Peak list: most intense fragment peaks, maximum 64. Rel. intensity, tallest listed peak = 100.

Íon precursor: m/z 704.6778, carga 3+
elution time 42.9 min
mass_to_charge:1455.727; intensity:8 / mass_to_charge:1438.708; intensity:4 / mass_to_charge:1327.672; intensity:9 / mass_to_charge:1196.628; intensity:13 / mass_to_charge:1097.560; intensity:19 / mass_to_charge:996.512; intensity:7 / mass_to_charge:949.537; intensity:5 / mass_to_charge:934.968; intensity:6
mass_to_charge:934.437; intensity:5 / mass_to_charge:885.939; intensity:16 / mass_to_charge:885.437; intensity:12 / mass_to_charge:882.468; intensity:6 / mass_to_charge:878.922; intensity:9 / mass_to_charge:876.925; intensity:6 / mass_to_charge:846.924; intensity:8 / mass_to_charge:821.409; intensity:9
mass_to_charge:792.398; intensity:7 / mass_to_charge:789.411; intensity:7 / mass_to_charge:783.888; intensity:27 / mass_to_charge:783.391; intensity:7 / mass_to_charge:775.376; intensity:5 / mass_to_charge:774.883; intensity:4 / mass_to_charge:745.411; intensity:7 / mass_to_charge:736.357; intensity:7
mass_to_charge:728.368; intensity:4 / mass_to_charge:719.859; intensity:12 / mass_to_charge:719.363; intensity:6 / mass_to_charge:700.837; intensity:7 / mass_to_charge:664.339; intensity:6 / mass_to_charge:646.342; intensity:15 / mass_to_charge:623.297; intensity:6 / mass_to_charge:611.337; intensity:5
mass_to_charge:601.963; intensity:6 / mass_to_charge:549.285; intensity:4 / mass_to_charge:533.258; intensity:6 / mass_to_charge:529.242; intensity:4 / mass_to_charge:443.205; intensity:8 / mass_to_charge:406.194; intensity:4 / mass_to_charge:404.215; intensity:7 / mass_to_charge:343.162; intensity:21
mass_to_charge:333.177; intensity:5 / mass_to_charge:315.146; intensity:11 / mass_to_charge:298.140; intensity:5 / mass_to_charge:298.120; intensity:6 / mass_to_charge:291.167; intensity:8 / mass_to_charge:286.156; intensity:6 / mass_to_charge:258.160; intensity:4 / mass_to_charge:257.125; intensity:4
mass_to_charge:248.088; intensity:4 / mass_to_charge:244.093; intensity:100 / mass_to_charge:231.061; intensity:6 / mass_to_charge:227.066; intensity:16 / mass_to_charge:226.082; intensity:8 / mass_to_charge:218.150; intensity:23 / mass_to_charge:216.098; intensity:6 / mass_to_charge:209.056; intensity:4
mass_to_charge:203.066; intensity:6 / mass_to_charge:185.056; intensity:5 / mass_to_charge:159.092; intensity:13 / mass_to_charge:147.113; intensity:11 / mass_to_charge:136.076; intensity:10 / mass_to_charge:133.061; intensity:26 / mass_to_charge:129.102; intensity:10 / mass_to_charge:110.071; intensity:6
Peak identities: y1 (147.11), y2 (218.15), y3 (333.18), y4 (404.22), y5 (533.26), y6 (646.34), y7 (745.41), y8 (882.47), y9 (996.51), y10 (1097.56), y10++ (549.29), y11 (1196.63), y12 (1327.67), y12++ (664.34), y13 (1455.73), y13++ (728.37), y14++ (792.40), y15++ (885.44), y16++ (934.97), b2 (244.09), b3 (343.16), b4 (529.24), y1-H2O (129.10), y13-NH3 (1438.71), y13-H2O++ (719.36), y13-NH3++ (719.86), y14-H2O++ (783.39), y14-NH3++ (783.89), y15-NH3++ (876.93), b2-H2O (226.08), b2-NH3 (227.07), a2 (216.10), int(QQ) (257.13), int(VW-CO) (258.16), int(VW) (286.16), int(WQ) (315.15), int(WQQ) (443.21), Imm-H (110.07), Imm-W (159.09), y15++ iso1 (885.94)
Ranked matches:
1) DQVWQQMVTNHVLEADAK, probability 0.99
Bond coverage: 16 of 17; Order taken from the database: D1-Q2

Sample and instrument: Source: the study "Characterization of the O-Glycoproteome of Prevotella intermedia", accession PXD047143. The biological material was derived from Prevotella intermedia ATCC 25611 = DSM 20706. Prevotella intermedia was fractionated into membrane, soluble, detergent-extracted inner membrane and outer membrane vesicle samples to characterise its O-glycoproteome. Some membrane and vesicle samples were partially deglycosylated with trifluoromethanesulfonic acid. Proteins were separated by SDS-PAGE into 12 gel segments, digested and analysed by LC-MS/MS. Protein cleavage by trypsin. The instrument in this experiment was Orbitrap Fusion Lumos.